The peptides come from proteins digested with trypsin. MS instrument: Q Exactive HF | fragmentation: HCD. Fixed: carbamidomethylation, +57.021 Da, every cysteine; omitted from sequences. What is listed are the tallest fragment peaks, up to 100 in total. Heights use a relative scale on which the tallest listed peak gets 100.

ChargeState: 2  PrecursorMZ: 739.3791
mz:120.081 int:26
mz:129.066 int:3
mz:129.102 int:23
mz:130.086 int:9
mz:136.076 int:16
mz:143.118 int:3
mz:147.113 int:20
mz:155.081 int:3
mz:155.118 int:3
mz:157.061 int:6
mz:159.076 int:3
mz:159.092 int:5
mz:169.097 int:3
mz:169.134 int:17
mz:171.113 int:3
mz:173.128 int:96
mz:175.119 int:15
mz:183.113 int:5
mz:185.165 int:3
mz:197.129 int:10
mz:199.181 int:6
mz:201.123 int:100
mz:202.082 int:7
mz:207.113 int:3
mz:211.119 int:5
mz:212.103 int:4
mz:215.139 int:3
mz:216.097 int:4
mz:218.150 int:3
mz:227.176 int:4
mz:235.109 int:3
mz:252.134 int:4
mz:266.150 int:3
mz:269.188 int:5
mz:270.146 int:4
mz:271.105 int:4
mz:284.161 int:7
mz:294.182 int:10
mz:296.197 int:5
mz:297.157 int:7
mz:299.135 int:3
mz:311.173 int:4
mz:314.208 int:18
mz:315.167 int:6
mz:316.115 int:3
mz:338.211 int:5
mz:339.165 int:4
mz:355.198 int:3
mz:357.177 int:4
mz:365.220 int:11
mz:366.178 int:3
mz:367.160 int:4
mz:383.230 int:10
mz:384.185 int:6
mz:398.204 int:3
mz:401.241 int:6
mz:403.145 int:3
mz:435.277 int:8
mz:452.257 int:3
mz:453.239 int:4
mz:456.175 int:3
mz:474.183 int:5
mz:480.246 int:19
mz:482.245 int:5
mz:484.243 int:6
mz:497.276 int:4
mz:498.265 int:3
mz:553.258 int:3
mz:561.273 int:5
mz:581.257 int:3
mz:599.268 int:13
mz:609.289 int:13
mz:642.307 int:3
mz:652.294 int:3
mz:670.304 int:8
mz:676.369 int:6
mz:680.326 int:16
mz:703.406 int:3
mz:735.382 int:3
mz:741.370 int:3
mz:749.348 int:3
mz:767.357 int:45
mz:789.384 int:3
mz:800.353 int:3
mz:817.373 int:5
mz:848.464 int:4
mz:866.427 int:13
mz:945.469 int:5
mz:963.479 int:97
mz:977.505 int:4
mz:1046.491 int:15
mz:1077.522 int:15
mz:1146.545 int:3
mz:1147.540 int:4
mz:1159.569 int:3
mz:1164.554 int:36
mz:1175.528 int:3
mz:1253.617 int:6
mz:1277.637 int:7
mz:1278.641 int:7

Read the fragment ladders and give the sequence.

Precursor record: m/z 739.3791 | charge 2+ | neutral mass 1476.744 Da.

Stepping through the y ions from the C-terminus, beginning from water plus a proton (19.018):
y1 147.113: +128.095 = K
y2 294.182: +147.069 = F
y3 365.220: +71.038 = A
y4 480.246: +115.026 = D
y5 609.289: +129.043 = E
y6 680.326: +71.037 = A
y7 767.357: +87.031 = S
y8 866.427: +99.070 = V
y9 963.479: +97.052 = P
y10 1077.522: +114.043 = N
y11 1164.554: +87.032 = S
y12 1277.637: +113.083 = L/I
Subtracting the last y ion from MH+: 200.11 = a gap, perhaps L/I + S, or T + V

b series read N-terminus first; origin at a proton (1.007):
b2 201.123: +200.116 = a gap, perhaps L/I + S, or T + V
b3 314.208: +113.085 = L/I
b4 401.241: +87.033 = S

Reading, N- to C-terminus: {200.116}LSNPVSAEDAFK (unresolved stretches are given as masses). L stands for leucine or isoleucine, which have the same mass.

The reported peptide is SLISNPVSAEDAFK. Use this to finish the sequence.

- SL: calculated 200.116, observed 200.116
Its calculated mass is 1476.746 Da, and the precursor gives 1476.744.

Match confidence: 0.99
Labelled peaks: [(120.081, "imm F"), (129.102, "y1-H2O"), (130.086, "y1-NH3"), (147.113, "y1"), (159.076, "internal SA"), (169.134, "internal PV-CO"), (173.128, "a2"), (183.113, "b2-H2O"), (197.129, "internal PV"), (199.181, "internal LI-CO"), (201.123, "b2"), (202.082, "internal SN"), (212.103, "internal NP"), (227.176, "internal LI"), (266.150, "internal PVS-H2O"), (284.161, "internal PVS"), (294.182, "y2"), (296.197, "b3-H2O"), (297.157, "internal ISN-H2O"), (299.135, "internal SNP"), (311.173, "internal NPV"), (314.208, "b3"), (315.167, "internal ISN"), (316.115, "internal AED"), (355.198, "internal PVSA"), (365.220, "y3"), (383.230, "b4-H2O"), (384.185, "y7++"), (398.204, "internal SNPV"), (401.241, "b4"), (403.145, "internal SAED"), (480.246, "y4"), (482.245, "y9++"), (484.243, "internal PVSAE"), (497.276, "b5-H2O"), (599.268, "internal PVSAED"), (609.289, "y5"), (680.326, "y6"), (749.348, "y7-H2O"), (767.357, "y7"), (866.427, "y8"), (945.469, "y9-H2O"), (963.479, "y9"), (1077.522, "y10"), (1146.545, "y11-H2O"), (1147.540, "y11-H2O isotope"), (1164.554, "y11"), (1277.637, "y12"), (1278.641, "y12 isotope")]